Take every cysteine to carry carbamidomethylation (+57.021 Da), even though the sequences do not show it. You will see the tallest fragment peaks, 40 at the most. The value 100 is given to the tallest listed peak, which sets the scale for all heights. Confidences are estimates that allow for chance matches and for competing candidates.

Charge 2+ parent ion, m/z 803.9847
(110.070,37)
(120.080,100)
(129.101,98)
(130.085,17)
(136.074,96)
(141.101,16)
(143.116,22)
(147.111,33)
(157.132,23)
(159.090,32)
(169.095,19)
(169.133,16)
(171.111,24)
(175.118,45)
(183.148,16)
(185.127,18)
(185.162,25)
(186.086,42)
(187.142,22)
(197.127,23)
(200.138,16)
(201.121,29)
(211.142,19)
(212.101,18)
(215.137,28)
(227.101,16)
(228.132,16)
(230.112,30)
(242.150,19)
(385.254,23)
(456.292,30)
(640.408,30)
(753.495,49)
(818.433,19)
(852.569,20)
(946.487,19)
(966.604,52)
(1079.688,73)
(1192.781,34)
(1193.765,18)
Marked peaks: 175.118 (y1 +R) | 385.254 (y3 +PL) | 456.292 (y4 +A) | 640.408 (y6 +AL) | 753.495 (y7 +L) | 852.569 (y8 +V) | 966.604 (y9 +N) | 1079.688 (y10 +L) | 1192.781 (y11 +I) | 186.086 (b2 +GQ)
Top candidate: GQTQILNVLALAPLR
Probability correct: 99%
Could also be: none close
Molecular formula: C72H127N21O20
Mass error: -1.1 ppm
Precursor neutral mass: 1605.955 Da

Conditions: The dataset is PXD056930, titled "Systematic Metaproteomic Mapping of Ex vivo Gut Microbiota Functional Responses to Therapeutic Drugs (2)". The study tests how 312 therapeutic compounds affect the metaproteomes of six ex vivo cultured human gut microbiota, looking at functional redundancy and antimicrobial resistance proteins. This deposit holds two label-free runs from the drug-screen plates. Sample conditions: organism: human gut metagenome; material: feces (ex vivo cultured gut microbiota). The digest was prepared with trypsin. The fragmentation method was HCD, and the measurements were made on Orbitrap Exploris 480.